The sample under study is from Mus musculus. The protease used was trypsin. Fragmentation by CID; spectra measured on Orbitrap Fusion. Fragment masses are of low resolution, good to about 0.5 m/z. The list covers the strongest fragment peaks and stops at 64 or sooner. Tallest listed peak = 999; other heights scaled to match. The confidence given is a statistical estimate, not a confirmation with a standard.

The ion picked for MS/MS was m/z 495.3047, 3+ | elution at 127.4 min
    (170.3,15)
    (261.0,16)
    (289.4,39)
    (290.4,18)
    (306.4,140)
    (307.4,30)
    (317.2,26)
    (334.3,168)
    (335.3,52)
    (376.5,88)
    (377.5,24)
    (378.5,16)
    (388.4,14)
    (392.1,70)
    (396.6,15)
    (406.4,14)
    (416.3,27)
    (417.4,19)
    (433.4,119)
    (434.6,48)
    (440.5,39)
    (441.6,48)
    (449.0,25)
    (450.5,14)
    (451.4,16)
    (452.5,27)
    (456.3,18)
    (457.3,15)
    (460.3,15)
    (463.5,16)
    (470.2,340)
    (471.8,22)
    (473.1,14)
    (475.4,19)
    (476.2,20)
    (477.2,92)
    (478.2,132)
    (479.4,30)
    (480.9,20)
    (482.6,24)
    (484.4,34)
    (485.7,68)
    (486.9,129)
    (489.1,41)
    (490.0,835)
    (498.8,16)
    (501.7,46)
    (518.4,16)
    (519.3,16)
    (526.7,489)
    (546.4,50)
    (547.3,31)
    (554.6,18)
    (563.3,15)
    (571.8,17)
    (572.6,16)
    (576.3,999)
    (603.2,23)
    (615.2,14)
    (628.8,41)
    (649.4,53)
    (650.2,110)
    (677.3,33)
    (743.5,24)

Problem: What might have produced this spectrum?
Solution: WFVLGVGHVIK(tmt), 99%

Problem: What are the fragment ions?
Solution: [(376.5, "y(1)"), (392.1, "y(5)++"), (441.6, "y(6)++"), (470.2, "y(7)++"), (526.7, "y(8)++"), (576.3, "y(9)++"), (334.3, "b(2)"), (433.4, "b(3)"), (546.4, "b(4)"), (449.0, "b(8)++"), (306.4, "a(2)"), (377.5, "y(1) isotope")]

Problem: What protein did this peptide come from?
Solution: Peptidyl-prolyl cis-trans isomerase FKBP7 (Fkbp7, O54998), residues 80 to 90.